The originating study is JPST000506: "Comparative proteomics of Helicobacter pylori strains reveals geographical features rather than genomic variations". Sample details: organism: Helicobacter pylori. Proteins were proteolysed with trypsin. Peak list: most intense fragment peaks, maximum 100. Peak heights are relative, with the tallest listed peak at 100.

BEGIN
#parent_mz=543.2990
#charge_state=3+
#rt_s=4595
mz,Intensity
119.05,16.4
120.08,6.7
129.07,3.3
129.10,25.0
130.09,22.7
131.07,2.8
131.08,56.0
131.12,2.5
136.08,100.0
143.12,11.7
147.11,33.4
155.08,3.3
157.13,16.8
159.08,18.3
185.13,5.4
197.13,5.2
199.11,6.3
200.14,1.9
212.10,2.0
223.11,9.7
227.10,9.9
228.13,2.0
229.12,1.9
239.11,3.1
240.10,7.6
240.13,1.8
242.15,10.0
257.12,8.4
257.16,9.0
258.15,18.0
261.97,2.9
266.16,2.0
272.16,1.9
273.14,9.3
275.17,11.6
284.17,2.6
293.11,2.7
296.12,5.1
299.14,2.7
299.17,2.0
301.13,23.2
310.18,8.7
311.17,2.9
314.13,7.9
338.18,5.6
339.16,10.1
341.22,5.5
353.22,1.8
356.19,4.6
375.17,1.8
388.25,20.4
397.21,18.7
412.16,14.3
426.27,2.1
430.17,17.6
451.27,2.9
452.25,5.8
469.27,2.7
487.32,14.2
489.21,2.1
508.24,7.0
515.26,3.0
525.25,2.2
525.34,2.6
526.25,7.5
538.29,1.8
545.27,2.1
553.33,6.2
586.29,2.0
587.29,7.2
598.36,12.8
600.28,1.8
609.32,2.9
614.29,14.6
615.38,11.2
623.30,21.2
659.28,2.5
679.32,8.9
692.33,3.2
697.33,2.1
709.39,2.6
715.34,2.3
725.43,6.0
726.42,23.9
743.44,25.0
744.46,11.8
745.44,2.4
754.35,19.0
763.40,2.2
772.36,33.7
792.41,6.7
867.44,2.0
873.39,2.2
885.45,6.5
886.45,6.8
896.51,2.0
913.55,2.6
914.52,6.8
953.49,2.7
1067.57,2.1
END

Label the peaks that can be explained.
- 136.08: imm Y
- 131.08: internal-TG-28
- 772.36: b7
- 147.11: y1
- 743.44: y6
- 129.10: y1-18
- 726.42: y6-17
- 301.13: b2
- 130.09: y1-17
- 388.25: y3
- 754.35: b7-18
- 159.08: internal-TG
- 258.15: y2-17
- 430.17: b3
- 157.13: internal-IA-28
- 614.29: b5
- 412.16: b3-18
- 487.32: y4
- 598.36: y5-17
- 275.17: y2
- 615.38: y5
- 242.15: internal-IQ
- 273.14: a2
- 257.16: y2-18
- 257.12: internal-QQ
- 886.45: b8 M+1
- 885.45: b8
- 341.22: internal-QVL
- 185.13: internal-IA
- 356.19: internal-QQV
- 293.11: internal-YE
- 469.27: internal-IQQV
- 913.55: y8
- 715.34: b6
- 525.25: b4-18
- 697.33: b6-18
- 867.44: b8-18
- 228.13: internal-QV
- 896.51: y8-17
- 299.17: internal-GIQ
- 200.14: internal-QV-28
- 272.16: internal-TGI

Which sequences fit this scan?
HYEIATGIQQVLQK [0.99]

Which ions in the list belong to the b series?
b2, b3, b5, b6, b7 and b8.